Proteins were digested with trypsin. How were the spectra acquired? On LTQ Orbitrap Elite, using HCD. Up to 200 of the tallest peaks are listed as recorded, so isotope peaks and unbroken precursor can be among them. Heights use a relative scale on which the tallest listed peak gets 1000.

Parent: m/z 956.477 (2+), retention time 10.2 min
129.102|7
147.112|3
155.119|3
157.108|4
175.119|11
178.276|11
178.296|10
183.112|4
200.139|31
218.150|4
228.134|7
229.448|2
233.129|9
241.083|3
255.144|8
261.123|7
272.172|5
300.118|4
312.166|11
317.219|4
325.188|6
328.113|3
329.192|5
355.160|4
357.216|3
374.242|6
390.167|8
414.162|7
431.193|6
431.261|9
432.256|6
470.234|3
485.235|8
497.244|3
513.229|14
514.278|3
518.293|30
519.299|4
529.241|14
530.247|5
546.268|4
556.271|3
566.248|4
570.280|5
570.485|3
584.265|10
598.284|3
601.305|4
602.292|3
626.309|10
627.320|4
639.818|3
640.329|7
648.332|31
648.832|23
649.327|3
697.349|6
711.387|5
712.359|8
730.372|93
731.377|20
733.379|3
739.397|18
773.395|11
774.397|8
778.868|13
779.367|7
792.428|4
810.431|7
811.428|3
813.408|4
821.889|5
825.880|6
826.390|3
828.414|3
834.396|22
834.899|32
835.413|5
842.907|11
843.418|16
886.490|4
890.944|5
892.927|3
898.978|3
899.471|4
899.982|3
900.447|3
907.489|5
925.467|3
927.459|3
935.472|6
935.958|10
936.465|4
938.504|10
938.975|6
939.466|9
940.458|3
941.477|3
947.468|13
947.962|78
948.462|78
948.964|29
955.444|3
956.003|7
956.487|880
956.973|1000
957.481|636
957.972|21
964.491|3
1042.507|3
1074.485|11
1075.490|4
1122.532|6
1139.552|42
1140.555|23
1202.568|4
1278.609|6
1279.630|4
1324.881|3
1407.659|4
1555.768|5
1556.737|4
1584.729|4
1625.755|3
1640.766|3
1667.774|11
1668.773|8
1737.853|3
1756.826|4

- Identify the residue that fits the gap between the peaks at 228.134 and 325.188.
  The residue mass of proline (P) is 97.053, which matches the gap of 97.054.

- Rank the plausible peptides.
  NLPYERPGQQQSGQGPR
Confidence in the match: 99%
Could also be: -

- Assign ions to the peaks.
  y1-H2O+	157.11
y1+	175.12
a2+	200.14
b2+	228.13
y2-NH3+	255.14
y2+	272.17
y3-NH3+	312.17
b3+	325.19
y3+	329.19
int PYE	390.17
b4-H2O+	470.23
y5-NH3+	497.24
y5+	514.28
int PYER	546.27
y11++	570.28
y6+	601.31
y12-NH3++	639.82
y12++	648.33
y12++ M+1	648.83
b6+	773.40
b6+ M+1	774.40
y15-NH3++	834.40
y15-NH3++ M+1	834.90
y15++	842.91
y16-NH3++	890.94
a8+	899.47
b8+	927.46
prec-H2O++	947.47
prec-NH3++	947.96
prec-NH3++ M+1	948.46
prec-NH3++ M+2	948.96
y10+	1042.51
y11-NH3+	1122.53
y11+	1139.55
y11+ M+1	1140.56
y13-NH3+	1407.66
b15+	1640.77
y15-NH3+	1667.77
y15-NH3+ M+1	1668.77
b16+	1737.85

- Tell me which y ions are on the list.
  y1, y2, y3, y5, y6, y10, y11, y12 and y15.

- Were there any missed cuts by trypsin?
  No, none.

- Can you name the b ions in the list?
  b2, b3, b6, b8, b15 and b16.

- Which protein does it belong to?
  PAS domain containing repressor 1 (Pasd1, J9JI72), residues 560 to 576.